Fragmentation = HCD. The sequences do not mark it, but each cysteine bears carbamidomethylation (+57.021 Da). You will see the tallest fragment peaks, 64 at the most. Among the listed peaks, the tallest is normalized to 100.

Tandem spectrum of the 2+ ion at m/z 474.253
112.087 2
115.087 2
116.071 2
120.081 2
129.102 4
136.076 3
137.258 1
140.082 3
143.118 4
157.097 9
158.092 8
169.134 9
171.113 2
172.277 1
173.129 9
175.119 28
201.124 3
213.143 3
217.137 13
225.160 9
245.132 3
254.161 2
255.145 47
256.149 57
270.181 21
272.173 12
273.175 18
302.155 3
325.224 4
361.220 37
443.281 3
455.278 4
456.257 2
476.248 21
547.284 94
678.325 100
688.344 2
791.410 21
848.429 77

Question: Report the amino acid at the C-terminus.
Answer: R = arginine.

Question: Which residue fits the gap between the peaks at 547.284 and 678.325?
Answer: That is a gap of 131.041, so it matches methionine (M) (residue mass 131.040).

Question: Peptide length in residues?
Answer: 9 residues.

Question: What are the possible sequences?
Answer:
* VGLMADSVR (high)

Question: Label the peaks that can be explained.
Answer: 175.119 y(1)+, 361.220 y(3)+, 476.248 y(4)+, 547.284 y(5)+, 678.325 y(6)+, 791.410 y(7)+, 848.429 y(8)+, 157.097 b(2)+, 270.181 b(3)+, 158.092 y(1)-NH3+, 129.102 a(2)+, 143.118 int(GL-CO), 171.113 int(GL), 217.137 int(LM-CO), 245.132 int(LM), 302.155 int(GLM), 112.087 Imm-R-NH3

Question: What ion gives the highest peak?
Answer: What appears at m/z 678.325 is y(6)+, namely the last 6 residues (MADSVR), charge 1+.

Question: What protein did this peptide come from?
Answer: Cytochrome P450 4A11 (CYP4A11, Q02928), residues 159 to 167 (other genes whose proteins hold it: 1).